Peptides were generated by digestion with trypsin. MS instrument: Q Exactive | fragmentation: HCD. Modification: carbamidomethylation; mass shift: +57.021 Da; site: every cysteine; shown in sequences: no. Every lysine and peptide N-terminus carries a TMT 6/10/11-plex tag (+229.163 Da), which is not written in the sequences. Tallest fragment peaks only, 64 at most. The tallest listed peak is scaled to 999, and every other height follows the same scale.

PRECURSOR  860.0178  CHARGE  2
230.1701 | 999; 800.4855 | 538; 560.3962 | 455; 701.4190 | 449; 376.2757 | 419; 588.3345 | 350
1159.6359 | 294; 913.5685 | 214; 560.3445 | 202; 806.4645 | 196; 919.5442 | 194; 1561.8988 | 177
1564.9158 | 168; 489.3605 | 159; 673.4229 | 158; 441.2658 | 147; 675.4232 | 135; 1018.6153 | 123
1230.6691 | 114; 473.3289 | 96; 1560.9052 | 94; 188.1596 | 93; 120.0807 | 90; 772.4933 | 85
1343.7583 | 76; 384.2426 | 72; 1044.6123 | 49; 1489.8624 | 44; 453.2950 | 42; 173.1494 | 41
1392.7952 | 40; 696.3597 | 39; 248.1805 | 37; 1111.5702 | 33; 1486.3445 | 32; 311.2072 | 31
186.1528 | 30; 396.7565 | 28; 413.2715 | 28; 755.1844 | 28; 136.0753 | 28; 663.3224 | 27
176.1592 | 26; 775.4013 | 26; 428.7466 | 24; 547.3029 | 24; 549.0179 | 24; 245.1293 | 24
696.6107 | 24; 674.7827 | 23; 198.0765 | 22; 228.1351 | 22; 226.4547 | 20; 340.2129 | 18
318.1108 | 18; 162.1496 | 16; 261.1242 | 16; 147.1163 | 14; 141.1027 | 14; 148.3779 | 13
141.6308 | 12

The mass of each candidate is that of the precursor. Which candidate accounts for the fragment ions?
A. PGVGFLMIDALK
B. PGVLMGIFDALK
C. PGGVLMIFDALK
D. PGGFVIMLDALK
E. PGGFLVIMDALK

E. Matched b and y ions stand at 12 for A, 10 for B, 11 for C, 14 for D and 17 for E.

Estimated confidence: confident, 99%
Peaks accounted for: imm(F) at 120.0807 | whole tag at 230.1701 | IM internal at 245.1293 | MDA internal at 318.1108 | y1 at 376.2757 | b2 at 384.2426 | a3 at 413.2715 | b3 at 441.2658 | y2 at 489.3605 | y3 at 560.3962 | b4 at 588.3345 | a5 at 673.4229 | y4 at 675.4232 | b5 at 701.4190 | a6 at 772.4933 | b6 at 800.4855 | y5 at 806.4645 | b7 at 913.5685 | y6 at 919.5442 | y7 at 1018.6153 | b8 at 1044.6123 | b9 at 1159.6359 | b10 at 1230.6691 | b11 at 1343.7583